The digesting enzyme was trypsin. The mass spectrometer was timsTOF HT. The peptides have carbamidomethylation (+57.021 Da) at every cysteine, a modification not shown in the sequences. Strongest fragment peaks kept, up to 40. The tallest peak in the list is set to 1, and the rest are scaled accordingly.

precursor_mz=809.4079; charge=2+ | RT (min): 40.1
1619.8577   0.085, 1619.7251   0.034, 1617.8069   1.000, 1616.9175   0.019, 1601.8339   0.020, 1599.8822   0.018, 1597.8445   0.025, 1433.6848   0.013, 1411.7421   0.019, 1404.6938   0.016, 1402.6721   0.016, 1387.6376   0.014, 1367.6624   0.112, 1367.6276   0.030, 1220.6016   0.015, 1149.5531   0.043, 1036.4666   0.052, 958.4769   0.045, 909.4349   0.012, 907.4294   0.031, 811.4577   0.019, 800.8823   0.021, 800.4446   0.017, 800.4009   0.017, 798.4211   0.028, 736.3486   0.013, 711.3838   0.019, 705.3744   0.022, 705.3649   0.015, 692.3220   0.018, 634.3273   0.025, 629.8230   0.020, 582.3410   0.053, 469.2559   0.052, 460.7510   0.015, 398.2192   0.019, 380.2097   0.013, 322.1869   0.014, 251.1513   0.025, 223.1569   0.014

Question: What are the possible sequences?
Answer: HIFAIESDAGGFTPR [99%]

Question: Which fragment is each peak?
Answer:
y6	634.3273
y7	705.3649
y9	907.4294
y10	1036.4666
y11	1149.5531
y12	1220.6016
y13	1367.6624
b2	251.1513
b3	398.2192
b4	469.2559
b5	582.3410
b6	711.3838
b7	798.4211
b3-H2O	380.2097
a2	223.1569
precursor-H2O(2+)	800.4009
precursor-NH3(2+)	800.8823
precursor	1617.8069

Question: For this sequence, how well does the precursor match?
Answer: The theoretical m/z is 809.4046, which gives an error of +4.0 ppm.